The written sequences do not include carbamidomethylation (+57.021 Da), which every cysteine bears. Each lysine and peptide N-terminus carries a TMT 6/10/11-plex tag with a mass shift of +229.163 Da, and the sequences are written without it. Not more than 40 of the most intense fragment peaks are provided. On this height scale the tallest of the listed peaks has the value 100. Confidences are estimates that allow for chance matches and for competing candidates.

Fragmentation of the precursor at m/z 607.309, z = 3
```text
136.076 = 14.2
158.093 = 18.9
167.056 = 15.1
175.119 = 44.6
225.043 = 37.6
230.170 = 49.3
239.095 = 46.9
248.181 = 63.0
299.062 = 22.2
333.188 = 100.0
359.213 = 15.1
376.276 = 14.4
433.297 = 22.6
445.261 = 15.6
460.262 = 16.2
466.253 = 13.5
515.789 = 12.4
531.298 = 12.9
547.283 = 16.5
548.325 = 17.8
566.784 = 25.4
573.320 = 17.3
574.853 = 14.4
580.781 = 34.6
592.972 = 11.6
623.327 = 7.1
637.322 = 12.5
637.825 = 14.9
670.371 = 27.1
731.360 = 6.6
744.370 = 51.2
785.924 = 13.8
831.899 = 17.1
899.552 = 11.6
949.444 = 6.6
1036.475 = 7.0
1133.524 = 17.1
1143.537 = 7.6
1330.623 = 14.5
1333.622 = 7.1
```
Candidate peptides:
- ETARPSCEIVDGTR, probability 99%
Chemical formula: C71[13C]4H127N22[15N]O27S
Bond coverage: 10 of 13
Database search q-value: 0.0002
Taxon: Homo sapiens
Neutral mass: 1818.905 Da
Order not fixed by the main ion series: C7-E8, V10-D11, G12-T13
Peak annotations: 158.093: y1-NH3, 175.119: y1, 230.170: tag ion, 333.188: y3, 359.213: b1, 460.262: b2, 531.298: b3, 547.283: y5, 580.781: b8^2, 637.322: b9^2, 637.825: b9^2 iso1, 670.371: b4-NH3, 731.360: y13^2, 744.370: b11^2, 949.444: y8, 1036.475: y9, 1133.524: y10, 1143.537: b8-NH3

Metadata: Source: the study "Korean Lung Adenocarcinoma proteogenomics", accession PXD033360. Sample from Homo sapiens. Recorded for this sample: material: lung tissue; clinical group: never-smoker lung adenocarcinoma without EGFR or ALK alteration; extract: tryptic peptides, high-pH reversed-phase fraction, global proteome; fraction: 10. Peptides were produced with trypsin as the protease. Instrument and fragmentation method: Q Exactive, HCD.